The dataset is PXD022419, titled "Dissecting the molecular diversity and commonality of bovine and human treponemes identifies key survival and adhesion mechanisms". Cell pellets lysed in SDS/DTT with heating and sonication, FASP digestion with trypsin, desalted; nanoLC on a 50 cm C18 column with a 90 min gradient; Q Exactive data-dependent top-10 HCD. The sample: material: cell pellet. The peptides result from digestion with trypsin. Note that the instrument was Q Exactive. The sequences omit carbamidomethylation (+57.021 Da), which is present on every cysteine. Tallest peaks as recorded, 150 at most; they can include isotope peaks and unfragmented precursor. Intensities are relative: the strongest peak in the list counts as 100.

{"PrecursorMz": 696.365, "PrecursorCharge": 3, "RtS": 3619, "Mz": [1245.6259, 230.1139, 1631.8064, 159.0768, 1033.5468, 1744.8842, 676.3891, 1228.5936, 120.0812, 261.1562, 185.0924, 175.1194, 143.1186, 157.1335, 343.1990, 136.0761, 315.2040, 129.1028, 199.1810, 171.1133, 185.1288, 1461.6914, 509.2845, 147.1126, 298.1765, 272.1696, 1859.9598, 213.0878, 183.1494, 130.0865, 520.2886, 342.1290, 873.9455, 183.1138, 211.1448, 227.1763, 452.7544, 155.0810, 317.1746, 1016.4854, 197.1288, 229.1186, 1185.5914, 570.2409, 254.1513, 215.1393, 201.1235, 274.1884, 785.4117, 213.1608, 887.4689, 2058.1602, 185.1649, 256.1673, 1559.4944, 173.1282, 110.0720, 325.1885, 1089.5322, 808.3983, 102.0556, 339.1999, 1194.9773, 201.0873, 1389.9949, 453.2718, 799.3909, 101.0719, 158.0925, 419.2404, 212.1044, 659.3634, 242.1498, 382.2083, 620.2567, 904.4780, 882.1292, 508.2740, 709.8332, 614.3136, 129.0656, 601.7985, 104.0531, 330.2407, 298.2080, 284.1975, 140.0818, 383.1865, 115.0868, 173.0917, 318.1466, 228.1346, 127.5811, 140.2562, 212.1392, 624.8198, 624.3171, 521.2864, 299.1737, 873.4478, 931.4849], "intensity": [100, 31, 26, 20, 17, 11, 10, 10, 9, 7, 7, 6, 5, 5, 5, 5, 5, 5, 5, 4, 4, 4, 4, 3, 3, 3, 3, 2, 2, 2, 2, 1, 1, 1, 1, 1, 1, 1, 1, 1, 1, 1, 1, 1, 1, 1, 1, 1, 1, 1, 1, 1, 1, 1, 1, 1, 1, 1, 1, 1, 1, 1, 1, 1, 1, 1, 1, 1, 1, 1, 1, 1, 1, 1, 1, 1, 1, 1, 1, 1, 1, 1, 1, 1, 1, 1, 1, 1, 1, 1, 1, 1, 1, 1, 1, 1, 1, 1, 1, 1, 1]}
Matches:
1. SAALLGITDPDEIDRTFPR, near certain
Molecular formula: C91H147N25O31
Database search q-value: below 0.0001
Source protein: peptidoglycan glycosyltransferase (HMPREF9195_01813, A0AA87TED0)
Measured neutral mass: 2086.073 Da
Peak labels: 102.0556 immonium E, 120.0812 immonium F, 143.1186 int LG-CO, 157.1335 int AL-CO, 158.0925 y1-NH3, 159.0768 b2, 171.1133 int LG, 175.1194 y1, 185.0924 int DP-CO, 185.1288 int AL, 197.1288 int IT-H2O, 199.1810 int LL-CO, 201.1235 int ID-CO, 212.1044 b3-H2O, 213.0878 int DP, 215.1393 int IT, 227.1763 int LL, 229.1186 int ID, 230.1139 b3, 256.1673 int AAL, 272.1696 y2, 284.1975 int LLG, 315.2040 a4, 325.1885 b4-H2O, 342.1290 int PDE, 343.1990 b4, 419.2404 y3, 452.7544 y7 2+, 508.2740 y8-H2O 2+, 520.2886 y4, 570.2409 int PDEID, 614.3136 y10-H2O 2+, 659.3634 y5-NH3, 676.3891 y5, 887.4689 y7-NH3, 1033.5468 y8, 1228.5936 y10-NH3, 1245.6259 y10, 1461.6914 y12, 1631.8064 y14, 1744.8842 y15